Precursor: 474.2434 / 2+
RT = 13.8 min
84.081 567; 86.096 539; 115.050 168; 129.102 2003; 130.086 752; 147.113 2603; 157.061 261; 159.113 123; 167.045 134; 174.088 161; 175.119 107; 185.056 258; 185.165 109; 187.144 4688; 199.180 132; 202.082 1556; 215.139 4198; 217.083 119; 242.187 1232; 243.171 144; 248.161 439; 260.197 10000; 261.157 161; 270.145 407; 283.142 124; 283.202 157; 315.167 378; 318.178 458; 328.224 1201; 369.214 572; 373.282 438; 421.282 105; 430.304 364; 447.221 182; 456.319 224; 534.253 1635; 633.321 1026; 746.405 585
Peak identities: {"y1": 147.113, "y2": 261.157, "y3": 318.178, "y4": 447.221, "y5": 534.253, "y6": 633.321, "y7": 746.405, "b2": 202.082, "b3": 315.167, "y1-H2O": 129.102, "y1-NH3": 130.086, "b2-NH3": 185.056, "a2": 174.088, "imm(K-NH3)": 84.081, "imm(L/I)": 86.096}
ID: SNLVSEGNK (99%)
Modified residues: none; Elemental formula: C38H66N12O16; Precursor mass error: +0.3 ppm; Share of listed intensity explained: 34%; Bond coverage: 7 of 8; Protein: Acyl-activating enzyme 16 (KIW84_052949, A0A9D5AI35); Residues: 213-221; Neutral mass: 946.472 Da; Order not shown by the fragments: S1-N2

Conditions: Organism of origin: Lathyrus oleraceus. Sample conditions: material: chloroplast membrane fraction; extract: sucrose gradient membrane fraction, in-gel tryptic digest. The digesting enzyme was trypsin. Instrument: Orbitrap Eclipse.